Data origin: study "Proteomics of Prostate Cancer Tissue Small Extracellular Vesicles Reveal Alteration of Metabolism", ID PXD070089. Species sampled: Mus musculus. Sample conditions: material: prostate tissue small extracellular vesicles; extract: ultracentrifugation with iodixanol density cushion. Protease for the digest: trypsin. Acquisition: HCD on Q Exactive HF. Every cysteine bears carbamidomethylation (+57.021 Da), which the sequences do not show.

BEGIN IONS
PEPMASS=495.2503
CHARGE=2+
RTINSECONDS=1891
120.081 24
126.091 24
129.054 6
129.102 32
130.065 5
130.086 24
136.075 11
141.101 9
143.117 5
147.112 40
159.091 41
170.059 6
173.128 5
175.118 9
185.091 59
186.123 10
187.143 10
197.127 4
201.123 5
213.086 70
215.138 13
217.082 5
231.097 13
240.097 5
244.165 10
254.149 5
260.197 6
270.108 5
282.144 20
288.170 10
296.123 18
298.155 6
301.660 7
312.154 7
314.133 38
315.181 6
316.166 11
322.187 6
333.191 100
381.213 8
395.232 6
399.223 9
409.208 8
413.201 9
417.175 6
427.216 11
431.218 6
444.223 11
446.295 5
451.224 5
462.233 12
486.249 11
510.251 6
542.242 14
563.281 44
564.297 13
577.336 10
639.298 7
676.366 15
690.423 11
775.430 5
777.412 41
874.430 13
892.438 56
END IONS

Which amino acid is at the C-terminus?
K (lysine).

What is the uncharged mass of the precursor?
Taking the proton mass 1.00728 off the m/z and then multiplying by 2 gives 988.486 Da.

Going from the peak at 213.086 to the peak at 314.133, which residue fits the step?
The separation is 101.047, consistent with threonine (T) at residue mass 101.048.

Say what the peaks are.
y1 +K 147.112 | y2 +W 333.191 | y3 +E 462.233 | y4 +T 563.281 | y4(2+) 282.144 | y5 +I 676.366 | y6 +T 777.412 | y7 +D 892.438 | b2 +PD 213.086 | b3 +T 314.133 | b4 +I 427.216 | y1-18 129.102 | y1-17 130.086 | y2-18 315.181 | y2-17 316.166 | y3-18 444.223 | y7-18 874.430 | b3-18 296.123 | b4-18 409.208 | b5-18 510.251 | b6-18 639.298 | a2 185.091 | a4 399.223 | TI-28 internal 187.143 | TI-18 internal 197.127 | TI internal 215.138 | DT internal 217.082 | TE internal 231.097 | TEW internal 417.175 | W immonium 159.091

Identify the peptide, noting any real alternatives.
PDTITEWK, probability 99%

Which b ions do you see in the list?
b2, b3 and b4.

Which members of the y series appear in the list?
y1, y2, y3, y4, y5, y6 and y7.